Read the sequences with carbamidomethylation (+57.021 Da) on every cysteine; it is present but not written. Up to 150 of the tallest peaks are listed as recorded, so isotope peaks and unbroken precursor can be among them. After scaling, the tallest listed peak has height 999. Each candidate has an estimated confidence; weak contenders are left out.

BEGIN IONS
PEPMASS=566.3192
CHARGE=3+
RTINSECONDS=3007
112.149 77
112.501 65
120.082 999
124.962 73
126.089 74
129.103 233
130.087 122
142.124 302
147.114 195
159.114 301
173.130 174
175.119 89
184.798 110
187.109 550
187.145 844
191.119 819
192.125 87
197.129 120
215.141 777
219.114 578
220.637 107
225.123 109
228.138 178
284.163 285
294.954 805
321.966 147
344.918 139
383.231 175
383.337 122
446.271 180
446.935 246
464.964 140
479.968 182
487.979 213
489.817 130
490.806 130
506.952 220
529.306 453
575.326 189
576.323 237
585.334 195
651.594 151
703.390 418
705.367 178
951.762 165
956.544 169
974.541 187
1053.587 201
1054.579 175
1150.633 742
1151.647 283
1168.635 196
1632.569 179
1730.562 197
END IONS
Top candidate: ITSVQPPTGLQEWLK [high, 99%]
Modified residues: none | Chemical formula: C78H125N19O23 | Calculated mass: 1695.9196 Da | Precursor mass error: +9.5 ppm | Matched intensity: 40% | Bonds covered: 7 of 14 | Organism: Homo sapiens | Measured neutral mass: 1695.936 Da | Residues whose order the peaks leave open: I1-T2, S3-Q5, T8-L10, W13-L14
Annotation: a2 (187.145), b2 (215.141), y10-H2O (1150.633), b5 (529.306), y5 (703.390), b3-H2O (284.163), y10-NH3^2+ (576.323), y1-H2O (129.103), y9-H2O (1053.587), y10 (1168.635), y1 (147.114), y4 (575.326), y8 (974.541), y3 (446.271), b4-H2O (383.231), y8-H2O (956.544), y1-NH3 (130.087), b2-H2O (197.129)

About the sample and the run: Sample from Homo sapiens. Cleavage enzyme: trypsin. These are HCD spectra.